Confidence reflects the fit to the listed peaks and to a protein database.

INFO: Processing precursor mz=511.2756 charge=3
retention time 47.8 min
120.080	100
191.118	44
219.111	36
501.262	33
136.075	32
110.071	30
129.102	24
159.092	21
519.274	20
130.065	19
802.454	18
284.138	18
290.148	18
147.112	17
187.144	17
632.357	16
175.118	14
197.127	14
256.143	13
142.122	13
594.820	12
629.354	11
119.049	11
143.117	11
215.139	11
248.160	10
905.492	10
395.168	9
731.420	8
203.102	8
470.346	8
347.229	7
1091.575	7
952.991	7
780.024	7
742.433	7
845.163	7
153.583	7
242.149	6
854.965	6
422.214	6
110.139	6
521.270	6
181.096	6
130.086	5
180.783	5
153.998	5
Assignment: LTEPWYIKPQEK
How sure: almost certain
Competing matches: none close
Chemical formula: C73H110N16O20; Error: -2.1 ppm; Species: Nitrospira moscoviensis; Neutral mass: 1530.805 Da; Order not shown by the fragments: L1-T2, P9-E11
Fragment ions:
- 147.112: y1
- 501.262: y4
- 629.354: y5
- 742.433: y6
- 905.492: y7
- 1091.575: y8
- 594.820: y9²⁺
- 215.139: b2
- 129.102: y1-H2O
- 130.086: y1-NH3
- 130.065: y2-NH3²⁺
- 197.127: b2-H2O
- 187.144: a2
- 136.075: imm Y
- 159.092: imm W
Likely co-fragmented peptide: FAAVLGDVTK (2+, m/z 510.79): b2 219.111, y2 248.160, b3 290.148, y5 519.274, y6 632.357, y7 731.420, y8 802.454

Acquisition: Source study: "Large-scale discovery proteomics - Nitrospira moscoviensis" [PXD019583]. Sample from Nitrospira moscoviensis. Sample details: run type: fraction series; strain: M-1; genome: NZ_CP011801.1; material: cells; medium: NOB mineral salts medium with nitrite; setting: membrane bioreactor, steady state; extract: soluble protein fraction, high pH reversed-phase fractionated; fraction: high pH fraction 8. The protease here was trypsin. The mass spectrometer was Q Exactive.